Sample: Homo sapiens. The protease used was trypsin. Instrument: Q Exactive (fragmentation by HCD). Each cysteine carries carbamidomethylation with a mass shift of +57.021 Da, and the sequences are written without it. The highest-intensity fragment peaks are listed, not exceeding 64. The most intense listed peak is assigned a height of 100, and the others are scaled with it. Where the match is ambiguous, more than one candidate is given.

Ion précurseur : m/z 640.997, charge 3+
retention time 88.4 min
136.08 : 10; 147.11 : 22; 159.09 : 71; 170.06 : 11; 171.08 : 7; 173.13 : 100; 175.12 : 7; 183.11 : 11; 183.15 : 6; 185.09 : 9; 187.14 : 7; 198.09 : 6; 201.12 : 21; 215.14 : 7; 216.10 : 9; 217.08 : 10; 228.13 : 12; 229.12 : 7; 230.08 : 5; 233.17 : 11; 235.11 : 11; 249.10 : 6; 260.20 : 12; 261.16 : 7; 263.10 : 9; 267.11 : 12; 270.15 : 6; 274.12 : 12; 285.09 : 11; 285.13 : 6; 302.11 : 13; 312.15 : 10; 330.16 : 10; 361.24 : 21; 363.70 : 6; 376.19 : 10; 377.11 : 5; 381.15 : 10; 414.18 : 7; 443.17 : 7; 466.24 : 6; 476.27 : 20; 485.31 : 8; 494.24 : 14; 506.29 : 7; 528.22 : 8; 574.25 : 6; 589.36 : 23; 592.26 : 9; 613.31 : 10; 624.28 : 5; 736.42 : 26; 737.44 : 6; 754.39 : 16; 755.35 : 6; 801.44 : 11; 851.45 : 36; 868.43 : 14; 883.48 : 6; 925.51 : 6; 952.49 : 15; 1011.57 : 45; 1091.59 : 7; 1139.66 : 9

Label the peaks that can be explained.
147.11,y1
260.20,y2
361.24,y3
476.27,y4
589.36,y5
736.42,y6
851.45,y7
952.49,y8
228.13,b2
494.24,b4
754.39,b6
868.43,b7
624.28,b5-17
466.24,a4
312.15,internal LDT-18
330.16,internal LDT
376.19,internal DFL
381.15,internal NEH
414.18,internal EHF

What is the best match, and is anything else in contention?
LNEHFLNTTDFLDTIK
Estimated probability: 0.99

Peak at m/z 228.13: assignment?
What appears at m/z 228.13 is b2, namely the first 2 residues (LN), charge 1+.